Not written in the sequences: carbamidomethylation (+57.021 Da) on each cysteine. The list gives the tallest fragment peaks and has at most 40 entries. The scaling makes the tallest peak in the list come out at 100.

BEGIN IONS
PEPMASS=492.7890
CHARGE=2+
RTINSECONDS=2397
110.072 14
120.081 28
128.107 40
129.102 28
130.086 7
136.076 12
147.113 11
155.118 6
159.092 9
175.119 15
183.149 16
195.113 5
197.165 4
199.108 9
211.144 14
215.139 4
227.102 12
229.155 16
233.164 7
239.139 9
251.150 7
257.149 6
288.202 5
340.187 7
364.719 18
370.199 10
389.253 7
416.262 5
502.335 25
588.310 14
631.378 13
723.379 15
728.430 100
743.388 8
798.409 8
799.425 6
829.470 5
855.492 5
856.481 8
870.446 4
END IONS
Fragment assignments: 175.12: y_1, 389.25: y_3, 502.34: y_4, 631.38: y_5, 728.43: y_6, 364.72: y_6(2+), 257.15: b_2, 239.14: b_2-H2O, 128.11: a_1, 229.16: a_2, 199.11: internal-TP, 215.14: internal-LT, 227.10: internal-PE, 340.19: internal-PEL
Peptide call: (+42.01)-ITPELLTR
Reliability: secure, 99%
Calculated mass: 983.5651 Da
Precursor mass error: -1.7 ppm
Bond coverage: 5 of 7
Protein: Hexokinase-1 (HK1, P19367)

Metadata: This sample is of Homo sapiens origin. Protease for the digest: trypsin. Tandem mass spectra were obtained by HCD.